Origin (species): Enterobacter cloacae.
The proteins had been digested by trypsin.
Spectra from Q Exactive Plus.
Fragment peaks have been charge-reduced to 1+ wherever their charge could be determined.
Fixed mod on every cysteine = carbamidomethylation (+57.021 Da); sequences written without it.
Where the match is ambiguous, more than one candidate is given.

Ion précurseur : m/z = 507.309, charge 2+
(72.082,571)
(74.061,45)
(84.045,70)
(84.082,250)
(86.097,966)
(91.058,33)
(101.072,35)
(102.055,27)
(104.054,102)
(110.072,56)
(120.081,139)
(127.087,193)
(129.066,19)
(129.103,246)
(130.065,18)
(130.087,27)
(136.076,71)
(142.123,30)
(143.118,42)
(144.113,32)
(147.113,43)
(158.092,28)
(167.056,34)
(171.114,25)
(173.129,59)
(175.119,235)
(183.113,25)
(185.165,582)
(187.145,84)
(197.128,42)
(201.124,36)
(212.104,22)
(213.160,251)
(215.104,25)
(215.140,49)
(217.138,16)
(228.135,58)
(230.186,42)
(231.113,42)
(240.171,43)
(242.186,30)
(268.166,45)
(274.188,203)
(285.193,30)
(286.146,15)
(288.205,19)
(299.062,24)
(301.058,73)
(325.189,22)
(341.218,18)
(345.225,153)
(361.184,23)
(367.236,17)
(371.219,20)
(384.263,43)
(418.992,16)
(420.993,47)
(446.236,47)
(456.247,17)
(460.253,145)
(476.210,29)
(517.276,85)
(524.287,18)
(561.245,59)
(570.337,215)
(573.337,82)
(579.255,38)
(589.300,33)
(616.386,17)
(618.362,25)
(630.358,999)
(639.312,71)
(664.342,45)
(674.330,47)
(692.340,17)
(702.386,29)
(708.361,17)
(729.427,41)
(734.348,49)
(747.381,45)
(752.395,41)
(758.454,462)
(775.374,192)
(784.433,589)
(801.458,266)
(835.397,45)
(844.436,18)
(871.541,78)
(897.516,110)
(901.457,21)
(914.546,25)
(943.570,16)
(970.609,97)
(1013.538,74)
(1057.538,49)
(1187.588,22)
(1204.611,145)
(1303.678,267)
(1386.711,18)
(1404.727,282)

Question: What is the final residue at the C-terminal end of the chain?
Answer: R, that is, arginine.

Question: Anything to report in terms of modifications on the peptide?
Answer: Yes, carbamylation on K3.

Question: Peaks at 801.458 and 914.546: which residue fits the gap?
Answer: The difference is 113.088, which corresponds to leucine or isoleucine (L/I), residue mass 113.084.

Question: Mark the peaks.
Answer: 175.12: y1+ +R; 274.19: y2+ +V; 345.23: y3+ +A; 460.25: y4+ +D; 573.34: y5+ +L; 630.36: y6+ +G; 801.46: y7+ +K[+43.0058]; 914.55: y8+ +L; 213.16: b2+ +VL; 384.26: b3+ +K[+43.0058]; 158.09: y1-NH3+; 784.43: y7-NH3+; 897.52: y8-NH3+; 367.24: b3-NH3+; 185.17: a2+; 143.12: internal GL-CO; 171.11: internal GL; 285.19: internal LK[+43.0058]; 72.08: Imm-V; 86.10: Imm-L/I

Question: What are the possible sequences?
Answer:
#1 VLK[+43.0058]GLDAVR (fairly confident)

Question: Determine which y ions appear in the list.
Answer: y1, y2, y3, y4, y5, y6, y7 and y8.